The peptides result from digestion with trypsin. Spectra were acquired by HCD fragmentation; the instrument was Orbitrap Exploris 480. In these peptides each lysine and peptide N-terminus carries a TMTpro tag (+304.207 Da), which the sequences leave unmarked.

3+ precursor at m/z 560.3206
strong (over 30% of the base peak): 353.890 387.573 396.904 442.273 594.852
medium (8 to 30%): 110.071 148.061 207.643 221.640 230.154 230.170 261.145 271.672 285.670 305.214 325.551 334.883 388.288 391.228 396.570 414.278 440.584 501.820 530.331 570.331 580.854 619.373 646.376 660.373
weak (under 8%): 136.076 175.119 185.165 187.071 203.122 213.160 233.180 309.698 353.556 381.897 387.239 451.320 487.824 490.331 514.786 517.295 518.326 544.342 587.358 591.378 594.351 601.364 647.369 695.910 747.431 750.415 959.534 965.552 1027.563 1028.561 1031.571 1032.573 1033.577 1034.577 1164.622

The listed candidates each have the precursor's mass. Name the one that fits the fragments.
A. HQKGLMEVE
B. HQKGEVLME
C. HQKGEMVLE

The answer is C. Match counts for b and y ions: 7 for A, 8 for B and 10 for C.

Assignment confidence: 99%
Assigned peaks: 110.071 [H immonium] | 148.061 [y1] | 221.640 [b1++] | 261.145 [y2] | 285.670 [b2++] | 305.214 [whole tag] | 414.278 [a1] | 442.273 [b1] | 501.820 [b3++] | 530.331 [b4++] | 570.331 [b2] | 594.852 [b5++] | 601.364 [KGE-H2O internal] | 619.373 [KGE internal] | 660.373 [b6++] | 747.431 [QKGE internal] | 750.415 [KGEM internal]